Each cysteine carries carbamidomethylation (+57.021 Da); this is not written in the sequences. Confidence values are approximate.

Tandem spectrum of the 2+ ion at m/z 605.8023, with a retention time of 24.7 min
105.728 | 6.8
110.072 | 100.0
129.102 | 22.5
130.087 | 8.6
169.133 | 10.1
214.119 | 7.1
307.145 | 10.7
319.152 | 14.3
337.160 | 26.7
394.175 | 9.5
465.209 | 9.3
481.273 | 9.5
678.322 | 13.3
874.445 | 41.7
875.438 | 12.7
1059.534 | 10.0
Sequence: AQHPVVNASCK [very strong]
Mass error: -2.0 ppm
Share of listed intensity explained: 87%
Measured neutral mass: 1209.590 Da
Specificity: one end was not made by the enzyme
Residues the ladder does not order: A1-H3, P4-V5, V6-N7, C10-K11
Peak labels: 110.072 imm(H); 129.102 y1-H2O; 130.087 y1-NH3; 214.119 int. VN; 307.145 y2; 319.152 b3-H2O; 337.160 b3; 394.175 y3; 465.209 y4; 481.273 int. PVVNA; 678.322 y6; 874.445 y8

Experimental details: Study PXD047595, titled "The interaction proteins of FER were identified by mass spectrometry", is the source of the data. The biological material was derived from Arabidopsis thaliana. Protease: trypsin. Which instrument and fragmentation? Q Exactive Plus and HCD.